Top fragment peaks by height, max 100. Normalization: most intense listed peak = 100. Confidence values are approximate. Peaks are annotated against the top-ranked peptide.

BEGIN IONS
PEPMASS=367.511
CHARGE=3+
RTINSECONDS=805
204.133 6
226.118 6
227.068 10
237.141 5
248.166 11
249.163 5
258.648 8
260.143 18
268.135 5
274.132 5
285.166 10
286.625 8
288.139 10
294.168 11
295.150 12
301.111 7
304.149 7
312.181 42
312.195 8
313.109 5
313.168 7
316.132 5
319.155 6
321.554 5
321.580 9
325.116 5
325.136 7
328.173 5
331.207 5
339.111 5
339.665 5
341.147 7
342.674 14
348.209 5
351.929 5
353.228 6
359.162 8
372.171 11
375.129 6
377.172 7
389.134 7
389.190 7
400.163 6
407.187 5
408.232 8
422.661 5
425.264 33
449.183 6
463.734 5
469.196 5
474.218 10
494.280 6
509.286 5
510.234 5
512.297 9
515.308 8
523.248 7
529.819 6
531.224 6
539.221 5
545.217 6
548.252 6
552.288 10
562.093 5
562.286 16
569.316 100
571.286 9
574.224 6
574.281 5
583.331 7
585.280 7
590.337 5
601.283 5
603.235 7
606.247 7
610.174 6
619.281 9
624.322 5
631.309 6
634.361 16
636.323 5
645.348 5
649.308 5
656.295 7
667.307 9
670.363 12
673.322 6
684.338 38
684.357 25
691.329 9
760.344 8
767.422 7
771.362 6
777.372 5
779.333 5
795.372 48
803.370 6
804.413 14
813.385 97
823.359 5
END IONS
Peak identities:
| m/z | ion |
|---|---|
| 260.143 | a2+ |
| 285.166 | y5++ |
| 288.139 | b2+ |
| 294.168 | y2-H2O+ |
| 295.150 | y2-NH3+ |
| 312.181 | y2+ |
| 342.674 | y6++ |
| 389.134 | int EDGS |
| 389.190 | a3+ |
| 408.232 | y3-NH3+ |
| 425.264 | y3+ |
| 463.734 | y8++ |
| 494.280 | y4-H2O+ |
| 512.297 | y4+ |
| 552.288 | y5-NH3+ |
| 569.316 | y5+ |
| 667.307 | y6-NH3+ |
| 684.338 | y6+ |
| 795.372 | y7-H2O+ |
| 813.385 | y7+ |
Peptide call: C(pam)IEDGSIHR - 99%
Modifications: propionamide on C1; Molecular formula: C44H73N15O16S; Explained intensity: 47%; Bond coverage: 7 of 8; Order not fixed by the main ion series: H8-R9

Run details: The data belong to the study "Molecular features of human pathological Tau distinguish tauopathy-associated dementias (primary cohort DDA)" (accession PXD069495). The origin of the sample is Homo sapiens. The protein sample was treated with trypsin for digestion. The instrument in this experiment was timsTOF Pro.